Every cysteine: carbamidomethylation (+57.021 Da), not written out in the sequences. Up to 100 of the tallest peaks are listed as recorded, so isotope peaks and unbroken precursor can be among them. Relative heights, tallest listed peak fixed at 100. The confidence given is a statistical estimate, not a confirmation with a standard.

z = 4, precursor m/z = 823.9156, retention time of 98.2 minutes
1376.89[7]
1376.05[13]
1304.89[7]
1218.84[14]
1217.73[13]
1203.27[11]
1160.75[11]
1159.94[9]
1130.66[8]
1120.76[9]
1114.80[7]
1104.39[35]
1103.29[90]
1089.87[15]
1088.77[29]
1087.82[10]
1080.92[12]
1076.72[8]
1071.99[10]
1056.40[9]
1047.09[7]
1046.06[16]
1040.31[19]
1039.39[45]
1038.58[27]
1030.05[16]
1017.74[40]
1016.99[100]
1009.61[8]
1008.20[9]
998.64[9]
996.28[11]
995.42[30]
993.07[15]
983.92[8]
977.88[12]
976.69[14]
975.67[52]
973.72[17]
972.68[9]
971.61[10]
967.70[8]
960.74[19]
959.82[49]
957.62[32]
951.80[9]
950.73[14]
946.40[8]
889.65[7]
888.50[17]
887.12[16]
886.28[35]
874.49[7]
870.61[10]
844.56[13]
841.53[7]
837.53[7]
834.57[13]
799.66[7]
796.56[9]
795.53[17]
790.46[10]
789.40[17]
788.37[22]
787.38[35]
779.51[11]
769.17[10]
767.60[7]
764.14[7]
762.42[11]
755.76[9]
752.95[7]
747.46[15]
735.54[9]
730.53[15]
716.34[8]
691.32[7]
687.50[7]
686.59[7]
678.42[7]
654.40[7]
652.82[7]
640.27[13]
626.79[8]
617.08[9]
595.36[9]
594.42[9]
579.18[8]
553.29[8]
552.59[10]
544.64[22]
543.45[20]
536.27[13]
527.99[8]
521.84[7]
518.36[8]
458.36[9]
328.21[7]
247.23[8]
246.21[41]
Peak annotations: 246.21 [y2 +VK], 886.28 [y17^2+], 959.82 [y18^2+ +F], 995.42 [y19^2+ +A], 1038.58 [y20^2+ +S], 1103.29 [y21^2+ +E], 1159.94 [y22^2+ +L], 1203.27 [y23^2+ +S], 1376.05 [y26^2+ +PFT], 1008.20 [y28^3+ +DR], 543.45 [b5], 640.27 [b6 +P], 787.38 [b7 +F], 888.50 [b8 +T], 975.67 [b9 +S], 1088.77 [b10 +L], 1217.73 [b11 +E], 1304.89 [b12 +S], 652.82 [b12^2+], 993.07 [b18^2+], 870.61 [b8-H2O], 957.62 [b9-H2O], 834.57 [b15-H2O^2+ or y8-NH3], 788.37 [b7 iso1], 889.65 [b8 iso1], 976.69 [b9 iso1], 1089.87 [b10 iso1]
Possible identities:
1. ASLDRPFTSLESAFYSIVGLSSLGAQVPDVK with a calcium ion in place of two protons (+37.947 Da); the site is not settled 0.90
Precursor neutral mass: 3291.633 Da

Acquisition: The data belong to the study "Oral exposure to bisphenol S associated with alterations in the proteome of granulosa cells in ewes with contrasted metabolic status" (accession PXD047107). Derived from Ovis aries. Recorded for this sample: strain: Ile-de-France; material: granulosa cells from preovulatory follicles; fraction: gel band 2. Cleavage enzyme: trypsin. Acquisition instrument: LTQ Orbitrap Velos. Fragment m/z values are accurate only to about 0.5.